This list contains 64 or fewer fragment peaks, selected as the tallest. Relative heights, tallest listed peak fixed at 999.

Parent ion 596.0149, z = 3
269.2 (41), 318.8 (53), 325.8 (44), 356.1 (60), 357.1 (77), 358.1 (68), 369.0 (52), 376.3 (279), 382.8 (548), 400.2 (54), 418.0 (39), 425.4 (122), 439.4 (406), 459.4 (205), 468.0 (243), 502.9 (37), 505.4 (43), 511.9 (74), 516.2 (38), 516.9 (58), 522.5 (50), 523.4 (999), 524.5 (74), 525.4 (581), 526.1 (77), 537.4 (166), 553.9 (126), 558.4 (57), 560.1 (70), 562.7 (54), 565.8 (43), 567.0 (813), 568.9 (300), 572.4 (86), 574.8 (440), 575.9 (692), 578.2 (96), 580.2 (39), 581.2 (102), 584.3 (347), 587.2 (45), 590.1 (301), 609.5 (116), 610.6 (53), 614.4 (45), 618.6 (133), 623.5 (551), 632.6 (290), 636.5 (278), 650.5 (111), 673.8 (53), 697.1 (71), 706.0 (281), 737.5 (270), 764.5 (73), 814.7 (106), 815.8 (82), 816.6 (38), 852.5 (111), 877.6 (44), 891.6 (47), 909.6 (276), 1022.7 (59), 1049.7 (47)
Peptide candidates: {"[+229.1629]-GLHLNLGDTIM[+15.9949]K[+229.1629]": 0.99}
Explained intensity: 72%
Bonds covered: 10 of 11
From protein: Probable ATP-dependent RNA helicase DDX60 (DDX60, Q8IY21)
Species: Homo sapiens
Observed mass: 1785.023 Da
Order not fixed by the main ion series: G1-L2
Ions assigned: 318.8 (y3++), 325.8 (b4++), 376.3 (y1), 382.8 (b5++), 400.2 (b2), 439.4 (b6++), 468.0 (b7++), 505.4 (y2-H2O), 511.9 (y7++), 523.4 (y2), 524.5 (y2 isotope), 525.4 (b8++), 537.4 (b3), 567.0 (b9-H2O++), 568.9 (y8++), 575.9 (b9++), 590.1 (prec-H2O+++), 623.5 (b10-H2O++), 632.6 (b10++ or b4-H2O), 636.5 (y3), 650.5 (b4), 706.0 (b11++), 737.5 (y4), 764.5 (b5), 852.5 (y5), 877.6 (b6), 909.6 (y6), 1022.7 (y7), 1049.7 (b8)

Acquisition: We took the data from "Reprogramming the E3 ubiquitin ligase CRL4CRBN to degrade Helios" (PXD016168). Species: Homo sapiens. Cleaved with trypsin. How were the spectra acquired? On Orbitrap Fusion Lumos, using CID. Fragment m/z values are accurate only to about 0.5.